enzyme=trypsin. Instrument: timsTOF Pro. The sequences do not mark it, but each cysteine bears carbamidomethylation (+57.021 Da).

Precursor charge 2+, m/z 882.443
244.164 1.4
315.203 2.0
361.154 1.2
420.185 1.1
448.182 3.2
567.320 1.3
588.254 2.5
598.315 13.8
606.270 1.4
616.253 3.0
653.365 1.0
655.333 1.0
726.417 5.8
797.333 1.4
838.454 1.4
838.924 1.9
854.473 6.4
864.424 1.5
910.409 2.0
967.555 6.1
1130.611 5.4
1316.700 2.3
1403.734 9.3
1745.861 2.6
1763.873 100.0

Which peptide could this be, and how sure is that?
SCLSWYLQKPGEAPK 99%

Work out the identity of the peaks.
1763.87 = prec, 598.32 = y6, 1403.73 = y12, 854.47 = y8, 967.56 = y9, 726.42 = y7, 1130.61 = y10, 448.18 = b4, 616.25 = b5-H2O, 1316.70 = y11, 910.41 = b7, 315.20 = y3, 838.92 = y14++, 244.16 = y2, 797.33 = b6, 361.15 = b3

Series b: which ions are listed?
b3, b4, b6 and b7.

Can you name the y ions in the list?
y2, y3, y6, y7, y8, y9, y10, y11, y12 and y14.

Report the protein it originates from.
Ig-like domain-containing protein (A0A8C1PJ19, Cyprinus carpio), residues 86 to 100 (other genes whose proteins hold it: 4).

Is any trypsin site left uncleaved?
None present.